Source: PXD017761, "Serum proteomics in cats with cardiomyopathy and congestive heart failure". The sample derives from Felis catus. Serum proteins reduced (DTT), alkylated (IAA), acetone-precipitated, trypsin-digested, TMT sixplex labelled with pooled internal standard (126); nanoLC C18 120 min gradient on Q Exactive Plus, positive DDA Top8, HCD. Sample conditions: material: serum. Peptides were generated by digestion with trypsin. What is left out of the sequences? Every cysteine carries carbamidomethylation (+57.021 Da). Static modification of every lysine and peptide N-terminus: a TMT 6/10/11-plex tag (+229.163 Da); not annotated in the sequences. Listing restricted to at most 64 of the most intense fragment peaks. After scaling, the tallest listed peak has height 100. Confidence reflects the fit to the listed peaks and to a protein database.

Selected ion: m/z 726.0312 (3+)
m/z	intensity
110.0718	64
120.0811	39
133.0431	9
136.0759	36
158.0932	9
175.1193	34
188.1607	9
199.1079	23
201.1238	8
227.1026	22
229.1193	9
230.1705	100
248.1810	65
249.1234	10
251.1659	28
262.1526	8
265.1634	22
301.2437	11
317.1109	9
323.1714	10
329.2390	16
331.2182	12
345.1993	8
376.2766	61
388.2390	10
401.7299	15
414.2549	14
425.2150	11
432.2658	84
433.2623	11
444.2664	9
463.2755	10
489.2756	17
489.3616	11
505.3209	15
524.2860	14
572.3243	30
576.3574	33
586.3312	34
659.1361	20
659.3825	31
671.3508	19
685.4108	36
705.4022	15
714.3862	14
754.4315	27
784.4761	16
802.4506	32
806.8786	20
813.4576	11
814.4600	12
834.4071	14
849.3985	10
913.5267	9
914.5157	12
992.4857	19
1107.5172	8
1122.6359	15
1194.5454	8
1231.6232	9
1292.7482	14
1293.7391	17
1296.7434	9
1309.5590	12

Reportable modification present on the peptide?
None to report.

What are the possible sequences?
TTPPQLDSDGTYFVYSR (near certain)

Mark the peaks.
- cleaved tag, 230.1705
- b2, 432.2658
- immonium F, 120.0811
- immonium Y, 136.0759
- y1, 175.1193
- b5, 754.4315
- y8, 992.4857
- y5, 671.3508
- b2-H2O, 414.2549
- y4, 524.2860
- b1, 331.2182
- y3, 425.2150
- internal PPQ, 323.1714
- y1-NH3, 158.0932
- y10, 1194.5454
- y2, 262.1526
- y9, 1107.5172

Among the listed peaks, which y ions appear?
y1, y2, y3, y4, y5, y8, y9 and y10.

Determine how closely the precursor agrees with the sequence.
Computed m/z 726.0302, giving +1.4 ppm error.